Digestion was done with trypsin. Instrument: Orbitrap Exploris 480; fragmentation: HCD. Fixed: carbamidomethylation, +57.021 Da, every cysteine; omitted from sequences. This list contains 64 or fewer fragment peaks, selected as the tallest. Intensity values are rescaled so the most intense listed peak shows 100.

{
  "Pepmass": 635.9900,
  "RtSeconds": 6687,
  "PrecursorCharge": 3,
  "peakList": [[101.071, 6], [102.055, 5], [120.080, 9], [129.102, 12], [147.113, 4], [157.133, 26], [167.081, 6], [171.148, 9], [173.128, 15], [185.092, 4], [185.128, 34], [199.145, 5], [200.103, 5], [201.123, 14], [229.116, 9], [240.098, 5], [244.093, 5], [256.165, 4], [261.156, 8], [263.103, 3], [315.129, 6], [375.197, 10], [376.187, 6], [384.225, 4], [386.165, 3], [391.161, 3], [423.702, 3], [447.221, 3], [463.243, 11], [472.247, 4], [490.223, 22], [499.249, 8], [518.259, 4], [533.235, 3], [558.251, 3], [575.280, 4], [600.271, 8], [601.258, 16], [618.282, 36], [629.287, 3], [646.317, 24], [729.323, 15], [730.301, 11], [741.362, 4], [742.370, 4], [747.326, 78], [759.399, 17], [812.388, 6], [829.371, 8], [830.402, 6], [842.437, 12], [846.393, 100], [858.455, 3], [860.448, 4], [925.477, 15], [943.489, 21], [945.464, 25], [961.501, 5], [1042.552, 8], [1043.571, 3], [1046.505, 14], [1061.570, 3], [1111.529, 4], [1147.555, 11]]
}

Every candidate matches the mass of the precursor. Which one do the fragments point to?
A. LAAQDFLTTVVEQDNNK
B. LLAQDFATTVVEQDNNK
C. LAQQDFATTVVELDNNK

The answer is A. The number of matched b and y ions is 19 for A, 14 for B and 5 for C.

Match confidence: 99%
Ions assigned: 101.071 [Q immonium] | 102.055 [E immonium] | 120.080 [F immonium] | 129.102 [y1-H2O] | 147.113 [y1] | 157.133 [a2] | 171.148 [int(VV-CO)] | 173.128 [int(TV-CO)] | 185.128 [b2] | 199.145 [int(VV)] | 200.103 [int(AQ)] | 201.123 [int(TV)] | 229.116 [int(VE)] | 244.093 [int(QD)] | 256.165 [b3] | 261.156 [y2] | 263.103 [int(DF)] | 315.129 [int(AQD)] | 375.197 [y3] | 376.187 [int(DFL)] | 384.225 [b4] | 386.165 [int(AAQD)] | 391.161 [int(QDF)] | 423.702 [y7²⁺] | 490.223 [y4] | 499.249 [b5] | 600.271 [y5-H2O] | 601.258 [y5-NH3] | 618.282 [y5] | 629.287 [b6-NH3] | 646.317 [b6] | 729.323 [y6-H2O] | 730.301 [y6-NH3] | 742.370 [b7-NH3] | 747.326 [y6] | 759.399 [b7] | 829.371 [y7-NH3] | 842.437 [b8-H2O] | 846.393 [y7] | 860.448 [b8] | 943.489 [b9-H2O] | 945.464 [y8] | 961.501 [b9] | 1042.552 [b10-H2O] | 1046.505 [y9] | 1147.555 [y10]